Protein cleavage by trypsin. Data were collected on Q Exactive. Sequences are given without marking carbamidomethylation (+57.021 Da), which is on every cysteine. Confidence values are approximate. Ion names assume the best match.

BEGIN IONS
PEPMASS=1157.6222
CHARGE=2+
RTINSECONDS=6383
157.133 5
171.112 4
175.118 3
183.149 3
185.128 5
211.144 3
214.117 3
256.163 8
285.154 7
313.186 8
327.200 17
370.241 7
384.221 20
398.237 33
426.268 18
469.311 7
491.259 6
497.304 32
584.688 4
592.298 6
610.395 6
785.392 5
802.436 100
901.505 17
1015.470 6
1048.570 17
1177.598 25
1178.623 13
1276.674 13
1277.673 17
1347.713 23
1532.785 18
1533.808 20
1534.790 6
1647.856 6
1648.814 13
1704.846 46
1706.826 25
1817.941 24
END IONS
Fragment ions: 175.118 -> y(1) +R, 491.259 -> y(4) +SQT, 592.298 -> y(5) +T, 802.436 -> y(7) +PL, 901.505 -> y(8) +V, 1048.570 -> y(9) +F, 1177.598 -> y(10) +E, 1276.674 -> y(11) +V, 1347.713 -> y(12) +A, 1532.785 -> y(14) +GQ, 1704.846 -> y(16) +GD, 1817.941 -> y(17) +L, 185.128 -> b(2) +AI, 256.163 -> b(3) +A, 327.200 -> b(4) +A, 398.237 -> b(5) +A, 497.304 -> b(6) +V, 610.395 -> b(7) +L, 157.133 -> a(2), 370.241 -> a(5), 469.311 -> a(6), 171.112 -> internal AV, 183.149 -> internal PL-CO, 211.144 -> internal PL, 214.117 -> internal AAA, 313.186 -> internal AAAV, 1277.673 -> y(11) iso1
Likeliest peptide: AIAAAVLGDGQAVEFVPLTSQTR (almost certain, 99%)
Formula: C102H168N28O33 | Precursor error: -1.3 ppm | Intensity explained: 76% | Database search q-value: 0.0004 | Residues whose order the peaks leave open: A1-I2, G8-D9, G10-Q11, P17-L18, S20-T22